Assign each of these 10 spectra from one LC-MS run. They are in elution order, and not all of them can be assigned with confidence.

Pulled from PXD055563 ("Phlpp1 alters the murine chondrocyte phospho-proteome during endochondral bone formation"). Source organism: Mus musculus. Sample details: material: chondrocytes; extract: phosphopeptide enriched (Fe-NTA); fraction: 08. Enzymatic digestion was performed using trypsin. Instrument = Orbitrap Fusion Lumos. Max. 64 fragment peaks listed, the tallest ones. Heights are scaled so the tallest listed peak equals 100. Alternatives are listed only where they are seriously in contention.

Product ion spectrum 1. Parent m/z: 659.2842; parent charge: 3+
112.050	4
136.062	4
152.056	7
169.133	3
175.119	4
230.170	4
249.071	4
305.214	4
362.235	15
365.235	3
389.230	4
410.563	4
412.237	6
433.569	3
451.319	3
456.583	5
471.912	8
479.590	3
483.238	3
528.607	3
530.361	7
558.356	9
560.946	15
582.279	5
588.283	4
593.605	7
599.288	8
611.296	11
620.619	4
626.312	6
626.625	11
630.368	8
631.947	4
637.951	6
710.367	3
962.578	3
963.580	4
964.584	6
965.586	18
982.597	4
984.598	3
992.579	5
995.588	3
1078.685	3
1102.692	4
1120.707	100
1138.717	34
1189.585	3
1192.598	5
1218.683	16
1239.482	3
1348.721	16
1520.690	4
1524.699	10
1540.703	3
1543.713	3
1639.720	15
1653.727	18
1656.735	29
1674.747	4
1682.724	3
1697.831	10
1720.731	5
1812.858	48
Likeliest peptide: [TMTpro]-GPVPM[Oxidation]RRDSDS[Phospho]EDD
ID confidence: less likely, 20%
Not ruled out: [TMTpro]-GPVPM[Oxidation]RRDS[Phospho]DSEDD - less likely, 10%
The site of the modification is ambiguous.
Ion assignments, assuming the first: y2 = 249.07, intact tag = 305.21, b1 = 362.24, a3 = 530.36, b3 = 558.36, precursor-H3PO4+++ = 626.63, precursor-CH4SO+++ = 637.95

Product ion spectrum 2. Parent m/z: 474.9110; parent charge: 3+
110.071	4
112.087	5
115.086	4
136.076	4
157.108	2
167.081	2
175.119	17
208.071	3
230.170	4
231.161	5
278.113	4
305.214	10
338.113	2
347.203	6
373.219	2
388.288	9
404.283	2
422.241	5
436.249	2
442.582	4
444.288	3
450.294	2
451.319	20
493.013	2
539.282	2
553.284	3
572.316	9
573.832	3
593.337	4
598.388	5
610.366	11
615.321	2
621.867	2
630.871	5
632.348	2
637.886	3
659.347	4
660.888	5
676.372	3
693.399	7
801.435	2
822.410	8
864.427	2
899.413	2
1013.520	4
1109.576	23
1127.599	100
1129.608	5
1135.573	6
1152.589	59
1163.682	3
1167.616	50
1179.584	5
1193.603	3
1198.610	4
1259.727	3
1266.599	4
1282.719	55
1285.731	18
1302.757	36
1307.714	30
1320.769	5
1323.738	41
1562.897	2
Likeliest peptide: no peptide assigned

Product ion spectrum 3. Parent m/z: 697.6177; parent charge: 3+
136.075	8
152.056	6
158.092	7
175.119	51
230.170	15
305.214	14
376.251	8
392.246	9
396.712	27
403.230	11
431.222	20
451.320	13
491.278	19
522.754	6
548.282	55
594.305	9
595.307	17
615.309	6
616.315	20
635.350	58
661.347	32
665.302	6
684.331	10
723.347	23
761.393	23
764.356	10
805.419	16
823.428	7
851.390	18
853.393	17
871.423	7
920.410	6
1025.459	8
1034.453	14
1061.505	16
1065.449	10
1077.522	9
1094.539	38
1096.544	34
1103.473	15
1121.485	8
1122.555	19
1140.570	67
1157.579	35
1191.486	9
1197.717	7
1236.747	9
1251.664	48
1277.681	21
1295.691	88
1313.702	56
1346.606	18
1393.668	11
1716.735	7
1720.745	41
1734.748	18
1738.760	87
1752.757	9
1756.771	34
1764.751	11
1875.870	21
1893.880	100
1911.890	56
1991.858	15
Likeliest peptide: [TMTpro]-ERSDS[Phospho]GGS[Phospho]SSEPFER
ID confidence: more likely than not, 70%
Not ruled out: [TMTpro]-ERS[Phospho]DSGGS[Phospho]SSEPFER - less likely, 15%
The site of the modification is ambiguous.
Ion assignments, assuming the first: y1-NH3 = 158.09, y1 = 175.12, intact tag = 305.21, b4++ = 396.71, b5-H3PO4++ = 431.22, y4 = 548.28, y6 = 764.36, y7 = 851.39, y8-H3PO4 = 920.41, y10-H3PO4 = 1034.45

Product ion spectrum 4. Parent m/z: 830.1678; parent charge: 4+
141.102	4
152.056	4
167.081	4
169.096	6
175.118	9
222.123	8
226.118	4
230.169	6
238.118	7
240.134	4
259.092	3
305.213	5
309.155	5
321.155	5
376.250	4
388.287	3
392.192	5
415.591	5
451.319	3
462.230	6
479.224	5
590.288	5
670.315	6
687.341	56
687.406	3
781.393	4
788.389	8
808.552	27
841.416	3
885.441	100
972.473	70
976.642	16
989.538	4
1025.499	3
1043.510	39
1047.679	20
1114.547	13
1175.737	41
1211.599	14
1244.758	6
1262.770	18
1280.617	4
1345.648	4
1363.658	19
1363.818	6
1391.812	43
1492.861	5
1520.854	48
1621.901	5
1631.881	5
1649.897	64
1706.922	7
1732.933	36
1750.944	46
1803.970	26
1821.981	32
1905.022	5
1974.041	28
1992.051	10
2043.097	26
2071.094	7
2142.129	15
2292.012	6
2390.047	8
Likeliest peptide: no confident match

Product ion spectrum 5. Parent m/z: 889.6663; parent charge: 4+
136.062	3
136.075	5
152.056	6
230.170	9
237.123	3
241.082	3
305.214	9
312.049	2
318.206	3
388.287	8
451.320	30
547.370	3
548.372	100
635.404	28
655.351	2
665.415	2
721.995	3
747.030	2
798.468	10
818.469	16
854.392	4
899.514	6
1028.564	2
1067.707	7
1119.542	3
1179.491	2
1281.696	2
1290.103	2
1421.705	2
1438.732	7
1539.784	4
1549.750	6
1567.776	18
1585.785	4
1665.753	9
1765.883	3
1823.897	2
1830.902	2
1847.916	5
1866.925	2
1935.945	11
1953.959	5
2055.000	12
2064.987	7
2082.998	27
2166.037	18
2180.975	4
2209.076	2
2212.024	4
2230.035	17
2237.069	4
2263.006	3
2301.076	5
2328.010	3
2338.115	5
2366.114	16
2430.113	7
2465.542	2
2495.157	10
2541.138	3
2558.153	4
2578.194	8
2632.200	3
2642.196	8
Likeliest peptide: [TMTpro]-IERDS[Phospho]REHEEPTTSEM[Oxidation]AEETYSPK[TMTpro]
ID confidence: almost certain, 99%
Molecular formula: C133[13C]14H234N35[15N]4O58PS
Cleavages seen: 10 of 23
Ion assignments: imm. Y = 136.08, intact tag = 305.21, y3++ = 318.21, y1 = 451.32, y2 = 548.37, y3 = 635.40, b8-H3PO4++ = 655.35, y4 = 798.47, b4 = 818.47, y5 = 899.51, y6 = 1028.56, b9-H3PO4 = 1438.73, b10-H3PO4 = 1567.78, b10 = 1665.75, b12-H3PO4 = 1765.88, b13-H3PO4 = 1866.93, b14-H3PO4 = 1953.96, b15-H3PO4 = 2083.00, b15 = 2180.98, b16-H3PO4 = 2230.04, b17-H3PO4 = 2301.08, b16 = 2328.01, b18-H3PO4 = 2430.11

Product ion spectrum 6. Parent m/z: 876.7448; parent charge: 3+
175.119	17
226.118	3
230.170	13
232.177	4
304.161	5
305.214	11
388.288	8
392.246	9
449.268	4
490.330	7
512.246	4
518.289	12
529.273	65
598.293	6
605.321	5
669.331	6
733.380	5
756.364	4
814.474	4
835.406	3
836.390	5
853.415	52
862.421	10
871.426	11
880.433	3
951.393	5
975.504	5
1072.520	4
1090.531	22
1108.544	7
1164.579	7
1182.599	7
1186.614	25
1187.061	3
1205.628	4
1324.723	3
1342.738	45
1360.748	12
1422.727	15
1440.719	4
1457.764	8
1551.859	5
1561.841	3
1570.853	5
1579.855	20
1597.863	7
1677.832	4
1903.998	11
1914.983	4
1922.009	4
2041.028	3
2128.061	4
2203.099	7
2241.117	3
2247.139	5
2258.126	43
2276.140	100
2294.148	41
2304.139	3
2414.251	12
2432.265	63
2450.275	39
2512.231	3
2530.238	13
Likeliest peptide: [TMTpro]-SGS[Phospho]SQELDGK[TMTpro]PSAS[Phospho]PQER
ID confidence: highly likely, 85%
Not ruled out: [TMTpro]-SGSS[Phospho]QELDGK[TMTpro]PSAS[Phospho]PQER - less likely, 10%
The site of the modification is ambiguous.
Molecular formula: C90[13C]14H174N26[15N]4O44P2
Cleavages seen: 7 of 17
Ion assignments, assuming the first: y1 = 175.12, y2 = 304.16, intact tag = 305.21, b1 = 392.25, b2 = 449.27, y4-NH3 = 512.25, b3-H3PO4 = 518.29, y4 = 529.27, y5-H3PO4 = 598.29, b4-H3PO4 = 605.32, y6-H3PO4 = 669.33, b5-H3PO4 = 733.38, y7-H3PO4 = 756.36, y8-H3PO4 = 853.42, b6-H3PO4 = 862.42, y8 = 951.39, b7-H3PO4 = 975.50, b8-H3PO4 = 1090.53, y10-H3PO4 = 1342.74, y10 = 1440.72, y11-H3PO4 = 1457.76, y12-H3PO4 = 1570.85, b10-H3PO4 = 1579.86, b10 = 1677.83

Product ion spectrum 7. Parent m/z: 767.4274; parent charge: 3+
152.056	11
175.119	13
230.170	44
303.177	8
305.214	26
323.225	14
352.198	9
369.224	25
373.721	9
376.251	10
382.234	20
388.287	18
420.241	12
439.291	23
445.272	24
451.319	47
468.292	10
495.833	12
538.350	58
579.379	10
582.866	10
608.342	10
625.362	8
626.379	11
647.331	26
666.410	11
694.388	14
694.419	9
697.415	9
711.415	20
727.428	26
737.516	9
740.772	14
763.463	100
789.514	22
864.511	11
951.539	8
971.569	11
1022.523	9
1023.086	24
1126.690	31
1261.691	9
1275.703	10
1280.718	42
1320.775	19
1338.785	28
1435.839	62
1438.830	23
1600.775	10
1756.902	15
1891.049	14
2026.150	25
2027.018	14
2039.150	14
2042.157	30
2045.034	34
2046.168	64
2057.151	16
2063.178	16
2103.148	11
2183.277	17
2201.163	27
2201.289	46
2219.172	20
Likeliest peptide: [TMTpro]-K[TMTpro]AS[Phospho]LSSSSTPQSK[TMTpro]
ID confidence: almost certain, 99%
Molecular formula: C77[13C]21H170N19[15N]6O34P
Cleavages seen: 7 of 12
Ion assignments: intact tag = 305.21, y4-NH3++ = 373.72, y4++ = 382.23, b3-H3PO4++ = 439.29, y1 = 451.32, b4-H3PO4++ = 495.83, y2 = 538.35, b6-H3PO4++ = 582.87, b7-H3PO4++ = 626.38, y3 = 666.41, b1 = 737.52, y4 = 763.46, y5 = 864.51, y6 = 951.54, b8-H3PO4 = 1338.79

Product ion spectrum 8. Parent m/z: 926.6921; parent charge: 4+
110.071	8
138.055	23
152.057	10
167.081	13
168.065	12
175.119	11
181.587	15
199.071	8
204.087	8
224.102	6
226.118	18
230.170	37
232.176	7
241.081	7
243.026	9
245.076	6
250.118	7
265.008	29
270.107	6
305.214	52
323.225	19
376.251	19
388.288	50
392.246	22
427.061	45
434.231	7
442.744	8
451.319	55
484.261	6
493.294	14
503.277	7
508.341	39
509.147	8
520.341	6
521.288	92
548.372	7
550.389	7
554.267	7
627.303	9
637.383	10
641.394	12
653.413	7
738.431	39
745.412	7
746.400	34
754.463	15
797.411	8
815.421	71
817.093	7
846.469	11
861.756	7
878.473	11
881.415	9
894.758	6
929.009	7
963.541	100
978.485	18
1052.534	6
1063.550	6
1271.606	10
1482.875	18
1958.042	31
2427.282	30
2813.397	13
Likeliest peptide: [TMTpro]-SEPQS[Phospho]PTEELS[Phospho]EAENESK[TMTpro]PQTEGK[TMTpro]
ID confidence: highly likely, 85%
Molecular formula: C131[13C]21H248N32[15N]6O63P2
Cleavages seen: 9 of 23
Ion assignments: internal PQ = 226.12, intact tag = 305.21, b1 = 392.25, y1 = 451.32, a2 = 493.29, b2-H2O = 503.28, y2 = 508.34, internal SK[TMTpro] = 520.34, b2 = 521.29, y3 = 637.38, y4 = 738.43, b4 = 746.40, b5-H3PO4 = 815.42, y6 = 963.54, b9-H3PO4 = 1271.61, y8 = 1482.88

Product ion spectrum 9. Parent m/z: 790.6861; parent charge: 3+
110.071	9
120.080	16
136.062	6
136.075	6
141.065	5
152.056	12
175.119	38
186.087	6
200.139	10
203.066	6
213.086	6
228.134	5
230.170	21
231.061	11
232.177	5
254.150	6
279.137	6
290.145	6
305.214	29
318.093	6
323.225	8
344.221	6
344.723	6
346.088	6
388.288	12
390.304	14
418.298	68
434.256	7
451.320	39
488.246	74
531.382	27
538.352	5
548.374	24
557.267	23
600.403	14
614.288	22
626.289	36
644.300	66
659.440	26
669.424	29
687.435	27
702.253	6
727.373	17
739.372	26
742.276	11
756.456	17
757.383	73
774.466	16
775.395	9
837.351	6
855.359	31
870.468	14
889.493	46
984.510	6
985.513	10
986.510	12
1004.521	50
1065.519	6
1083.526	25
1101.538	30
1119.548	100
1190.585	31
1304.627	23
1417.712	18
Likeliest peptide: [TMTpro]-LLS[Phospho]SSDDDANILSS[Phospho]PTDR
ID confidence: more likely than not, 75%
Not ruled out: [TMTpro]-LLSS[Phospho]SDDDANILSS[Phospho]PTDR - less likely, 20%
The site of the modification is ambiguous.
Ion assignments, assuming the first: y1 = 175.12, internal AN = 186.09, internal NI-CO = 200.14, internal SD = 203.07, internal NI = 228.13, internal DD = 231.06, y5-H3PO4++ = 279.14, y2 = 290.15, intact tag = 305.21, internal SDD = 318.09, internal DDD = 346.09, a1 = 390.30, b1 = 418.30, y4 = 488.25, b2 = 531.38, y5-H3PO4 = 557.27, b3-H3PO4 = 600.40, y6-H3PO4 = 644.30, b4-H3PO4 = 687.44, y6 = 742.28, y7-H3PO4 = 757.38, b5-H3PO4 = 774.47, y7-H2O = 837.35, y7 = 855.36, y8-H3PO4 = 870.47, b6-H3PO4 = 889.49, y9-H3PO4 = 984.51, b7-H3PO4 = 1004.52, b8-H3PO4 = 1119.55, b9-H3PO4 = 1190.59, b10-H3PO4 = 1304.63, b11-H3PO4 = 1417.71

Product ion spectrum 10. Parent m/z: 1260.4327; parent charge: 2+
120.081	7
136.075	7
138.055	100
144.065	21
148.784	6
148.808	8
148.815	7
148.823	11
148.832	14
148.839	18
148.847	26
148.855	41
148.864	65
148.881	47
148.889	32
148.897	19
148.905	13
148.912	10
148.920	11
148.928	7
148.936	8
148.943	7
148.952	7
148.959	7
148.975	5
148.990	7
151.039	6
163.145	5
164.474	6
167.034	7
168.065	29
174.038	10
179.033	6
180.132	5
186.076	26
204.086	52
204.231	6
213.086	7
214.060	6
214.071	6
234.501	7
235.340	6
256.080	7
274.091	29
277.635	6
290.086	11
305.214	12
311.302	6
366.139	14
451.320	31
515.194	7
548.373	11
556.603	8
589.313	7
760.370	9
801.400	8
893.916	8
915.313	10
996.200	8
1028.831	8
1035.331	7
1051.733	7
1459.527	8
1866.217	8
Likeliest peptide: no peptide assigned